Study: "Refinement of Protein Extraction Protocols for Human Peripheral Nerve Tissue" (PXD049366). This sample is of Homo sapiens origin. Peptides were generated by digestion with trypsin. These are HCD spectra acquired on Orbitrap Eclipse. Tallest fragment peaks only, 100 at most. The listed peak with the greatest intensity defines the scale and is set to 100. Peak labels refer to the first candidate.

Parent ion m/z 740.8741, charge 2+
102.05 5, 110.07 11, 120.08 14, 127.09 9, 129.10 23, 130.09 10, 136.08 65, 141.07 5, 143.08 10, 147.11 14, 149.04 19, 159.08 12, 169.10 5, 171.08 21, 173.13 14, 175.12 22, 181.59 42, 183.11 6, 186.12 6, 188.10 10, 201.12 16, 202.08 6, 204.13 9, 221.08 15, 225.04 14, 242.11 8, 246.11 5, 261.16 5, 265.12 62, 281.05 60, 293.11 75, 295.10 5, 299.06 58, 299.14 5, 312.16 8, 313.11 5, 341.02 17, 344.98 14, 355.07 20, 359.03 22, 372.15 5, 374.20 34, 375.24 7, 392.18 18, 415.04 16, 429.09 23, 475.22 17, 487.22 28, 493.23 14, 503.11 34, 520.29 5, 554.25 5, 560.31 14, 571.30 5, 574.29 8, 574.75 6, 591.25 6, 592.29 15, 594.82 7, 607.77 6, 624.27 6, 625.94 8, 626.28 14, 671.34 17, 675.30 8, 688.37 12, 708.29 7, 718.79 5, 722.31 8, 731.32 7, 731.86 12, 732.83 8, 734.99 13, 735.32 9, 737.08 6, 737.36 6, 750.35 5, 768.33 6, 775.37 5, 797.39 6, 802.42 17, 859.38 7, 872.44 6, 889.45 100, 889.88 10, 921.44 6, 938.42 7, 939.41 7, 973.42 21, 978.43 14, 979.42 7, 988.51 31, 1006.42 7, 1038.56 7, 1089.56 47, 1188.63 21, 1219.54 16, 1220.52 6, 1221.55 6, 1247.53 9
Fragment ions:
  102.05 immonium E
  136.08 immonium Y
  175.12 y1
  265.12 a2
  293.11 b2
  375.24 y3
  392.18 b3
  475.22 b4-18
  493.23 b4
  560.31 y5
  574.29 b5-18
  592.29 b5
  594.82 y11(2+)
  671.34 y6-17
  688.37 y6
  731.86 p-18(2+)
  775.37 b7-18
  802.42 y7
  889.45 y8
  921.44 b8
  988.51 y9
  1089.56 y10
  1188.63 y11
Best candidate: YEVTVSNQGQSLR
Estimated confidence: firm, 99%
Molecular formula: C62H101N19O23
Calculated mass: 1479.7318 Da
Share of listed intensity explained: 39%
Backbone bonds with an ion: 9 of 12
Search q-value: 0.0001
Measured neutral mass: 1479.734 Da
Residues the ladder does not order: Y1-E2, G9-Q10, S11-L12